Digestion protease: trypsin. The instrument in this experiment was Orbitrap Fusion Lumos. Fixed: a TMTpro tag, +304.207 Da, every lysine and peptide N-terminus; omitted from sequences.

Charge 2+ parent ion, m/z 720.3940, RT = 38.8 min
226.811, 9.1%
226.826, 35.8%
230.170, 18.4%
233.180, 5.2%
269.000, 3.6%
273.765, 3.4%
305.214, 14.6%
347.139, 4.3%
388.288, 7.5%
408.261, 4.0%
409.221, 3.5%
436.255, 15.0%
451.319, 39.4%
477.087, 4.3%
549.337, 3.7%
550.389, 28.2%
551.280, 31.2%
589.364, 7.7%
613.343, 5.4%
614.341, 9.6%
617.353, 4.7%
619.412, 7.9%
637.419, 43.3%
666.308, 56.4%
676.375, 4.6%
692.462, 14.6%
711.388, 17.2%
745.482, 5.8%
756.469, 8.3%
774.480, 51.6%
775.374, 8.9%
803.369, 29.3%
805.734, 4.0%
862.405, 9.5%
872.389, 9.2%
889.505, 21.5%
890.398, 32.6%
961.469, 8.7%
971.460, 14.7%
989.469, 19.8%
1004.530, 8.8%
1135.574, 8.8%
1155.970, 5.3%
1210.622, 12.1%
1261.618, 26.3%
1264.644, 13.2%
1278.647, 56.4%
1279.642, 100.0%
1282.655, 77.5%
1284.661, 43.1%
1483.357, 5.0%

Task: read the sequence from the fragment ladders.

The precursor at m/z 720.3940, charge 2+, has a neutral mass of 1438.773 Da.

y series, reading in from the C-terminus, initial value water plus a proton (19.018):
y1 451.319: +432.301 = K(+304.21)
y2 550.389: +99.070 = V
y3 637.419: +87.030 = S
y4 774.480: +137.061 = H
y5 889.505: +115.025 = D
y6 1004.530: +115.025 = D
From the last y ion up to MH+: 435.25 = M with the terminal +304.21

b series from the N-terminal end, starting value H+ (1.007):
b1 436.255: +435.248 = M with the terminal +304.21
b2 551.280: +115.025 = D
b3 666.308: +115.028 = D
b4 803.369: +137.061 = H
b5 890.398: +87.029 = S
b6 989.469: +99.071 = V
How far from the last b ion to MH+ minus water? 432.30 = K(+304.21)

So the match is MDDHSVK, and its mass works out to 1438.774 Da.

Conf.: 99%
What each peak is: [(305.214, "cleaved tag"), (408.261, "a(1)"), (436.255, "b(1)"), (451.319, "y(1)"), (550.389, "y(2)"), (551.280, "b(2)"), (619.412, "y(3)-H2O"), (637.419, "y(3)"), (666.308, "b(3)"), (711.388, "p-H2O^2"), (756.469, "y(4)-H2O"), (774.480, "y(4)"), (775.374, "a(4)"), (803.369, "b(4)"), (862.405, "a(5)"), (872.389, "b(5)-H2O"), (889.505, "y(5)"), (890.398, "b(5)"), (961.469, "a(6)"), (971.460, "b(6)-H2O"), (989.469, "b(6)"), (1004.530, "y(6)")]